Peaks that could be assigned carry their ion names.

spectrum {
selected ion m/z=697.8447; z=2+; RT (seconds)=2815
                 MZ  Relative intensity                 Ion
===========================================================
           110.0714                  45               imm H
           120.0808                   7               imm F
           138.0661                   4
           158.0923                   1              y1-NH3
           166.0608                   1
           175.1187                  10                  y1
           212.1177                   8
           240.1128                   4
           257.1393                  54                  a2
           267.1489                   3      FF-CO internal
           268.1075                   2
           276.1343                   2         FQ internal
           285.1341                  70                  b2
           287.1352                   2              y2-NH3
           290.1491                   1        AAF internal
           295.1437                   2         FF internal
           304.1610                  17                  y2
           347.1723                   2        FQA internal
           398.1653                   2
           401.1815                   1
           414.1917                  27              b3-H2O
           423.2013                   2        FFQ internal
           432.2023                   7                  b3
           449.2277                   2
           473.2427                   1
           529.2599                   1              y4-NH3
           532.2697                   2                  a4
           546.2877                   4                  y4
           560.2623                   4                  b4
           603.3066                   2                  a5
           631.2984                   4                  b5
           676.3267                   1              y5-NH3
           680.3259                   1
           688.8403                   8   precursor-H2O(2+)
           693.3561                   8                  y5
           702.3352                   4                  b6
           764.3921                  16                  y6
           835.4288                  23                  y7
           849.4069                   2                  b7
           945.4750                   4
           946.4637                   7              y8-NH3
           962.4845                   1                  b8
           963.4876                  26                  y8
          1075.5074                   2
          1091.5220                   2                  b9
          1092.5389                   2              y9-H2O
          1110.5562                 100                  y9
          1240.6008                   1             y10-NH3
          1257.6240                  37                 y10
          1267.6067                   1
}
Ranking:
#1 HFFQAAFLEER (99%)
PTMs: none
Calculated monoisotopic mass: 1393.6779 Da
Cleavages seen: 10 of 10

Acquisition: Species sampled: Homo sapiens. Fragmentation = HCD.